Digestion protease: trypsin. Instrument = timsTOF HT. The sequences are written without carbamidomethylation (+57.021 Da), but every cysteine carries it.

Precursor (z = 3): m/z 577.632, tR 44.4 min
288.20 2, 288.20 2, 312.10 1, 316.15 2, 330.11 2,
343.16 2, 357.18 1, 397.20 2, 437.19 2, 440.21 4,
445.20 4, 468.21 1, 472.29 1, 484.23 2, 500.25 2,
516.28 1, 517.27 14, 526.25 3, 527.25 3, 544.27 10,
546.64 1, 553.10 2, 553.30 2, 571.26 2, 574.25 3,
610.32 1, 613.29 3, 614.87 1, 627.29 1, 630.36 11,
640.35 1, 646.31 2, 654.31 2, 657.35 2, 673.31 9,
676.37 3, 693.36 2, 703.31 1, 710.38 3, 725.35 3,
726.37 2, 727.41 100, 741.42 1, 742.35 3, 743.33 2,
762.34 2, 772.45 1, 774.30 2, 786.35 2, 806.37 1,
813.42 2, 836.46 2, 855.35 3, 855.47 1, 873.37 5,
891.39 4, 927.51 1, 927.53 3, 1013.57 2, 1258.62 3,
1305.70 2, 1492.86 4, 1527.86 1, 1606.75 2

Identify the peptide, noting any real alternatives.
{"TSQQVEMSIPINDLR": 0.99}

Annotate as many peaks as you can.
{"y2": 288.20, "internal PIND": 440.21, "b4": 445.20, "y4-NH3": 500.25, "a5": 516.28, "y4": 517.27, "b5-NH3": 527.25, "b5": 544.27, "internal PINDL": 553.30, "y5": 630.36, "b6": 673.31, "y6-NH3": 710.38, "y6": 727.41, "b7-H2O": 786.35, "b8-H2O": 873.37, "b8": 891.39, "y8": 927.53}